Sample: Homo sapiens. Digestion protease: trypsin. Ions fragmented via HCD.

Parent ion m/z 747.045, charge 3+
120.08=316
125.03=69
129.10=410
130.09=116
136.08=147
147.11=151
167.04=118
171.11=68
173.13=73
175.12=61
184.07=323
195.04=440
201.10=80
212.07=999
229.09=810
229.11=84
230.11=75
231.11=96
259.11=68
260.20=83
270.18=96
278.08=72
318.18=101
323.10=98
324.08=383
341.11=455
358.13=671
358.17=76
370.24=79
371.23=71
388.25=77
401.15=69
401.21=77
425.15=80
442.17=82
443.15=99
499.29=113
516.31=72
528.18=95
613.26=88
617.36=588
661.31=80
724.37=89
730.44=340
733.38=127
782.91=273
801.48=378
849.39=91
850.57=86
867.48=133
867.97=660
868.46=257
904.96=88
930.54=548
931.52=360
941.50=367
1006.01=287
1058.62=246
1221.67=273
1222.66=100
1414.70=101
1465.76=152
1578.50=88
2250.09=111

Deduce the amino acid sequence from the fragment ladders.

The precursor is at m/z 747.045, its charge is 3+, and its neutral mass is 2238.113 Da.

y series, read from the C-terminus, starting from water plus a proton (19.018):
y1 147.11: +128.09 = K
y2 260.20: +113.09 = L/I
y3 388.25: +128.05 = Q
y4 516.31: +128.06 = Q
y5 617.36: +101.05 = T
y6 730.44: +113.08 = L/I
y7 801.48: +71.04 = A
y8 930.54: +129.06 = E
y9 1058.62: +128.08 = K
y10 1221.67: +163.05 = Y
End of the y ladder to MH+: 1017.45 = a stretch of undetermined residues

Here is the b series, read from the N-terminus and starting from a proton (1.007):
b2 229.09: +228.08 = perhaps M + P, or N + N (order unknown)
b3 358.13: +129.04 = E

The complement of y 1221.67 lies 660.33 from b 358.13: a stretch of undetermined residues

These singly charged ions give only part of the sequence: (228.08 Da)E(660.33 Da)YKEALTQQLK. I and L are not distinguished.

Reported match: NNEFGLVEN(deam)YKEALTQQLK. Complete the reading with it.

NN accounts for the 228.08 gap (calc. 228.086).
FGLVEN(deam) accounts for the 660.33 gap (calc. 660.312).
Peptide mass: 2238.117 Da (calculated).

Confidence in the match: almost certain, 99%
Annotation:
* 147.11 = y1+
* 260.20 = y2+
* 388.25 = y3+
* 516.31 = y4+
* 617.36 = y5+
* 730.44 = y6+
* 801.48 = y7+
* 930.54 = y8+
* 1058.62 = y9+
* 1221.67 = y10+
* 1465.76 = y12+
* 733.38 = y12++
* 782.91 = y13++
* 867.97 = y15++
* 941.50 = y16++
* 1006.01 = y17++
* 229.09 = b2+
* 358.13 = b3+
* 129.10 = y1-H2O+
* 130.09 = y1-NH3+
* 370.24 = y3-H2O+
* 371.23 = y3-NH3+
* 499.29 = y4-NH3+
* 724.37 = y12-H2O++
* 212.07 = b2-NH3+
* 341.11 = b3-NH3+
* 201.10 = a2+
* 171.11 = GL internal
* 230.11 = TQ internal
* 270.18 = GLV internal
* 318.18 = FGL internal
* 358.17 = TQQ internal
* 120.08 = imm. F
* 136.08 = imm. Y